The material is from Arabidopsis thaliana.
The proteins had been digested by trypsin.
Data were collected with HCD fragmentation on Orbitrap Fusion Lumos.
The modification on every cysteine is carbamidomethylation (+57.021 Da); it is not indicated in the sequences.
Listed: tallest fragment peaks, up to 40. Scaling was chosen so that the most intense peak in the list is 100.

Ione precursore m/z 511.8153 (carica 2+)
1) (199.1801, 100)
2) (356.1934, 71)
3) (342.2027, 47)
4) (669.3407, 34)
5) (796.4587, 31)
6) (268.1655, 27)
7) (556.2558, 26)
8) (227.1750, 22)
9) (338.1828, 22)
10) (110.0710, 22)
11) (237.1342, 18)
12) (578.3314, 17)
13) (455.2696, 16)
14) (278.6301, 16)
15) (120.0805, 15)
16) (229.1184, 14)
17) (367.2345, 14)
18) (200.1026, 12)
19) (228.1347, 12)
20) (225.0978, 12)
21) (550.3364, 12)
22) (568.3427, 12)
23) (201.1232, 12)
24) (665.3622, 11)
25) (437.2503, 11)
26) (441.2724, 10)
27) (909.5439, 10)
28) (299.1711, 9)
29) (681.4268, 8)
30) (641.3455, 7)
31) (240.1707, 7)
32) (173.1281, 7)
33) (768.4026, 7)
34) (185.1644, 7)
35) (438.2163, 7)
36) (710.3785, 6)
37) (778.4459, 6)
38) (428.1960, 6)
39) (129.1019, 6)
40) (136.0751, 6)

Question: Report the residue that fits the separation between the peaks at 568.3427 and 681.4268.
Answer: The spacing comes out at 113.0841. That corresponds to leucine or isoleucine (L/I), residue mass 113.0841.

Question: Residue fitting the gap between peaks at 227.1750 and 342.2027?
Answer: Observed 115.0277, residue mass 115.0269, matched to aspartate (D).

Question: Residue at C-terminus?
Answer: Leucine or isoleucine, symbol L/I.

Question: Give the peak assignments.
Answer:
356.19 → y3
228.13 → y4^2
568.34 → y5
681.43 → y6
796.46 → y7
909.54 → y8
227.18 → b2
342.20 → b3
201.12 → y2-H2O
338.18 → y3-H2O
437.25 → y4-H2O
550.34 → y5-H2O
778.45 → y7-H2O
199.18 → a2
225.10 → int HS
229.12 → int LD
237.13 → int VH
441.27 → int DLIV
110.07 → imm. H

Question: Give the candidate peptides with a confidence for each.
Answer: LLDLIVHSL
Reliability: almost certain, 99%

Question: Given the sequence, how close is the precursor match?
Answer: Since the calculated m/z is 511.8159, the error works out to -1.1 ppm.